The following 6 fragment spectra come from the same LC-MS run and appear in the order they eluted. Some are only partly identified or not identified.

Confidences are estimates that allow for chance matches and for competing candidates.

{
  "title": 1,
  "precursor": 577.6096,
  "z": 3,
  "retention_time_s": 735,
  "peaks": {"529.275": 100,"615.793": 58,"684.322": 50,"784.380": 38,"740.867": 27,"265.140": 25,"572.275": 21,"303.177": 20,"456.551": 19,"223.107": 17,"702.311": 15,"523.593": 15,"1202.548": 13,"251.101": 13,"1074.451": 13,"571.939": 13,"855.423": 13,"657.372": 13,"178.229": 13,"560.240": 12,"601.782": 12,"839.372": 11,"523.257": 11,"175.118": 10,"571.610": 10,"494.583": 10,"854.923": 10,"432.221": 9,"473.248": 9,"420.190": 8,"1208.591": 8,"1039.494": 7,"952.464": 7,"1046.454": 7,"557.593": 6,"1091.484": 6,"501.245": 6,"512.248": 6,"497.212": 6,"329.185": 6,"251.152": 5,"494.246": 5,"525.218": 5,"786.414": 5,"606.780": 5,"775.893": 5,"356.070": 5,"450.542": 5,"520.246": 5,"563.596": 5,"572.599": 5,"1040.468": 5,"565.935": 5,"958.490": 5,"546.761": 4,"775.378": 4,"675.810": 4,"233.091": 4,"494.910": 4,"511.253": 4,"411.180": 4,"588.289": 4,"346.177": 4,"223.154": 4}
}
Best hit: unknown

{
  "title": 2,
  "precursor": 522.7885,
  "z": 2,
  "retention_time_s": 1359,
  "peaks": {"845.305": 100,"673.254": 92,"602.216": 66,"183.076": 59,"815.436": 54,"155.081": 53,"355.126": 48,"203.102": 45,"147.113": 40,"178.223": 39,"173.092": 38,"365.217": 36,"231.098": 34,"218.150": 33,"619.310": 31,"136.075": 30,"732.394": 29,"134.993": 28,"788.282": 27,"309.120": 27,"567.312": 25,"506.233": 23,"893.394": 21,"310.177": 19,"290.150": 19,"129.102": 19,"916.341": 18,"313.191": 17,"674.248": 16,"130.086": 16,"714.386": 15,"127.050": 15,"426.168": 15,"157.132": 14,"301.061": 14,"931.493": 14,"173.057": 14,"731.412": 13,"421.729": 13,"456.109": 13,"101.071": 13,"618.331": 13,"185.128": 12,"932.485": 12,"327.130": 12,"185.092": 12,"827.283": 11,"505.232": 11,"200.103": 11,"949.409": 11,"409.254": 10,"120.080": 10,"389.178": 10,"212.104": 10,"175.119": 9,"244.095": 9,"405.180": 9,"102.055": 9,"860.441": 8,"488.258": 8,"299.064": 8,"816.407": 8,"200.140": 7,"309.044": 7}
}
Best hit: IAQILTDN(+0.98)R (good)
Formula: C44H77N13O16 | Matched intensity: 16%
What each peak is:
ion	m/z
imm(Q)	101.071
a2	157.132
y1	175.119
b2	185.128
y2	290.150
b3	313.191
y3	405.180
b4-NH3	409.254
y7-H2O++	421.729
y4	506.233
y5	619.310
y6-H2O	714.386
y6	732.394
y7	860.441
y8	931.493

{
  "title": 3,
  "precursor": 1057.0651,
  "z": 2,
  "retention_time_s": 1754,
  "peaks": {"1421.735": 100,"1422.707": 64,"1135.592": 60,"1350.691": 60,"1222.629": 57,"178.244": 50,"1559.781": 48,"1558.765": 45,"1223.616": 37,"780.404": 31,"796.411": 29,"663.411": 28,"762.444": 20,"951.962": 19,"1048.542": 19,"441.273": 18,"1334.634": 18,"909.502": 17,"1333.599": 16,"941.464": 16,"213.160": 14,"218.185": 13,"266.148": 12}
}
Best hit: VLVELHAQSPEIAAGVHEGR as its M+1 isotope (good)
Formula: C92H150N28O29 | Matched intensity: 61%
What each peak is:
ion	m/z
b2	213.160
b4	441.273
b7	762.444
y8	796.411
y9	909.502
y18-H2O++	941.464
y11	1135.592
y12	1222.629
y13	1350.691
y14	1421.735
y15	1558.765
y15 isotope	1559.781

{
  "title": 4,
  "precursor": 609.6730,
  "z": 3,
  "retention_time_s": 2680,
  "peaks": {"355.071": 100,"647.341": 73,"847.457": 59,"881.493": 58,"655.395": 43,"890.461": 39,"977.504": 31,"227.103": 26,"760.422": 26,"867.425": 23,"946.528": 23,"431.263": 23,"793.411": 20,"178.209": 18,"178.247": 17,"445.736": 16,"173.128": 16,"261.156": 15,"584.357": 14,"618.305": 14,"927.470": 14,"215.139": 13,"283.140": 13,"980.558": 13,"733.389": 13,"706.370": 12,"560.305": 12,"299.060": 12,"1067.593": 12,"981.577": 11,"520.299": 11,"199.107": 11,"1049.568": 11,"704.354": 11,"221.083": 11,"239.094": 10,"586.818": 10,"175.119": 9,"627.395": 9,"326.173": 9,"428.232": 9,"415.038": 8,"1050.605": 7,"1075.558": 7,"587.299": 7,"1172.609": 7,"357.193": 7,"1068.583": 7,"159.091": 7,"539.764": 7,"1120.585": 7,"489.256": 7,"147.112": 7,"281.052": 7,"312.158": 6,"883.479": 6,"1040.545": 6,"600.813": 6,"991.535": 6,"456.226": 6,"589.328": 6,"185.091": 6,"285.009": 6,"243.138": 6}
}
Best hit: not identified

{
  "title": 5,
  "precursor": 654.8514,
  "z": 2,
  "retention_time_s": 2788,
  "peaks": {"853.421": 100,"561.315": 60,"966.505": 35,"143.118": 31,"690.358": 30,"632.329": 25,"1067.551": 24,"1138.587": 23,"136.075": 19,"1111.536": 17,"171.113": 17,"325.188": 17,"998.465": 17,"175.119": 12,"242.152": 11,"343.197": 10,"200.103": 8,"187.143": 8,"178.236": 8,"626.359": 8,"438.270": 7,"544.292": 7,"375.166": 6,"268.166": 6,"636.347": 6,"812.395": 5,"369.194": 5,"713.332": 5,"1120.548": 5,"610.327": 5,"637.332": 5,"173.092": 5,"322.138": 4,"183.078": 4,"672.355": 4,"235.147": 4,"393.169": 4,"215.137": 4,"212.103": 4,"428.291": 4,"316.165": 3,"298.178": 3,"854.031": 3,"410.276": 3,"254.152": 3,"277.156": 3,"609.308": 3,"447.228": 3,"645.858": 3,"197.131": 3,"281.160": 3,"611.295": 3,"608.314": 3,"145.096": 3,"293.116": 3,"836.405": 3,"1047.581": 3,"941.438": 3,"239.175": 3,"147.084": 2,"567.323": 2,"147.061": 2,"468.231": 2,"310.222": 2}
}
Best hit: GIATLYEPFAGR(+14.02) (speculative)
What each peak is:
ion	m/z
imm(Y)	136.075
a2	143.118
internal AT-CO	145.096
b2	171.113
internal AT	173.092
internal TL-CO	187.143
internal TL-H2O	197.131
internal TL	215.137
b3	242.152
internal LY	277.156
internal PFA	316.165
b4-H2O	325.188
b4	343.197
b5-H2O	438.270
y5-NH3	544.292
y5	561.315
y6	690.358
y7	853.421
y8	966.505
y9	1067.551
y10	1138.587

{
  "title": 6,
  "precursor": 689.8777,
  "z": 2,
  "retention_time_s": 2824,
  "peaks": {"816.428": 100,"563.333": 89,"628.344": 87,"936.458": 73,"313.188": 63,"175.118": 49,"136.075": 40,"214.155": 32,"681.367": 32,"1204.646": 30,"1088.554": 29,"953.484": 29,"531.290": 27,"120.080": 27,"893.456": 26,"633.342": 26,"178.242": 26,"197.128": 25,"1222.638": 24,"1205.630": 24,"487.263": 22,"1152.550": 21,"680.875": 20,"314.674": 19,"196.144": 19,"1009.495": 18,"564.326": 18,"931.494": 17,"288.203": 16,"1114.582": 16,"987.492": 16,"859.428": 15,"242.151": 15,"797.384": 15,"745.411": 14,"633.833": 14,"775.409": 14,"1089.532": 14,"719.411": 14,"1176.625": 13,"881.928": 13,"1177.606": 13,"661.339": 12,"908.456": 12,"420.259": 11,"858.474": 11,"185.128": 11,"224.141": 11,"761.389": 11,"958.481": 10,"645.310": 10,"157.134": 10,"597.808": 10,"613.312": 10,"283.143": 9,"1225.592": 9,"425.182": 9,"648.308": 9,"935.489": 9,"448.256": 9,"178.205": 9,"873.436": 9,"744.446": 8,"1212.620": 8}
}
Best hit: IAQIPVGDAFLGR, carrying a sodium ion in place of a proton (+21.982 Da) at an undetermined site (good)
What each peak is:
ion	m/z
imm(F)	120.080
a2	157.134
y1	175.118
b2	185.128
internal PV	197.128
internal QI-CO	214.155
internal QI	242.151
b3	313.188
y5	563.333
y11++	597.808
y12++	633.342
prec-H2O++	680.875
prec-NH3++	681.367
b8	816.428
y9-H2O	935.489
y9-NH3	936.458
y9	953.484
y11-H2O	1176.625
y11-NH3	1177.606
b12	1204.646

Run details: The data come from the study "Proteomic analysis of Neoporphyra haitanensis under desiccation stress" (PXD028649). This sample is of Pyropia haitanensis origin. Sample conditions: material: thalli; treatment: desiccation to 5% relative water content. Enzyme used for proteolysis: trypsin. Tandem mass spectra were obtained on Orbitrap Fusion Lumos by means of HCD fragmentation.